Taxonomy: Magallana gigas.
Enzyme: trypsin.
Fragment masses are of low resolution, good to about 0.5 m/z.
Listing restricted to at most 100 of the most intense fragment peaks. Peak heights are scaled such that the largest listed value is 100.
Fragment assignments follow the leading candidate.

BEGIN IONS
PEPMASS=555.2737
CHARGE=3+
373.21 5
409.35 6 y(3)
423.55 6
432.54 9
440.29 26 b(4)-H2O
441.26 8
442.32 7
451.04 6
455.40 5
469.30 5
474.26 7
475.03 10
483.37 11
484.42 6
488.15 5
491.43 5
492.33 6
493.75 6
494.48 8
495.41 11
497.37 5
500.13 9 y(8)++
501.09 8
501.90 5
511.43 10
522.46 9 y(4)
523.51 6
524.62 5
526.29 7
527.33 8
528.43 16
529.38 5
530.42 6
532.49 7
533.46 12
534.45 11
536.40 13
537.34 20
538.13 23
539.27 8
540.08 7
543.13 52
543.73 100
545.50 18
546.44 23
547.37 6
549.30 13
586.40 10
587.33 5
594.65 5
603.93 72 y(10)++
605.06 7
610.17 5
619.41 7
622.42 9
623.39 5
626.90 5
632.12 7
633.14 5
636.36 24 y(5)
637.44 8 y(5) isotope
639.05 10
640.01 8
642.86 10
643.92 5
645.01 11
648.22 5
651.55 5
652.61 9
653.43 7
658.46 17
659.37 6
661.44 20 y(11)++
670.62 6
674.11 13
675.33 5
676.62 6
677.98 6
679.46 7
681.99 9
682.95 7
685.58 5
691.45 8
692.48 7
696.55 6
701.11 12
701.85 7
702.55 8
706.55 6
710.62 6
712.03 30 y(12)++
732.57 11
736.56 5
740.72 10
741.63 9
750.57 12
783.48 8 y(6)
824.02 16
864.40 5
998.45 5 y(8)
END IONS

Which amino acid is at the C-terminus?
Lysine (K).

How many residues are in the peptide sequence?
It contains 14 residues.

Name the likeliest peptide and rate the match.
#1 QLTDAHNTFNLFDK | 99%

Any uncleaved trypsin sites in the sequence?
No missed sites.

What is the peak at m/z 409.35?
m/z 409.35 is due to y(3), that is, the last 3 residues (FDK), charge 1+.